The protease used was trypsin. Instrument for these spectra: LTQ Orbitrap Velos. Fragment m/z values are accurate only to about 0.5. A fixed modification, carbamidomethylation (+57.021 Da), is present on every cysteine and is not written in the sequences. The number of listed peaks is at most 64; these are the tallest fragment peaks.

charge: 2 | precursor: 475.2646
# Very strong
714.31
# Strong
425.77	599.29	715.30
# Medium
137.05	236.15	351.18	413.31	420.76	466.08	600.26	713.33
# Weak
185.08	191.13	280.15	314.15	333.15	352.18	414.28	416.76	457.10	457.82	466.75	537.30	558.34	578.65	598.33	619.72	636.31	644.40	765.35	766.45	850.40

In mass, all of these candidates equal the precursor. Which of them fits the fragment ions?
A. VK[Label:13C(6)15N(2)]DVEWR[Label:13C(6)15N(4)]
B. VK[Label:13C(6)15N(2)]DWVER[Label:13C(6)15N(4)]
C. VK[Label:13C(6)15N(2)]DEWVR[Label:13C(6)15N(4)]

Chosen: B (VK[Label:13C(6)15N(2)]DWVER[Label:13C(6)15N(4)]). Matching the b and y ions to the spectrum gives 8 for A, 12 for B and 8 for C.

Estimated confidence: firm, 99%
Matched peaks: y1 185.08, y2 314.15, y3 413.31, y4 599.29, y5 714.31, y6²⁺ 425.77, b2 236.15, b3 351.18, b4 537.30, b5 636.31, b6 765.35, y6-H2O²⁺ 416.76, b3-H2O 333.15, parent-H2O²⁺ 466.08, b3+i 352.18, y3+i 414.28, y4+i 600.26, y5+i 715.30, b6+i 766.45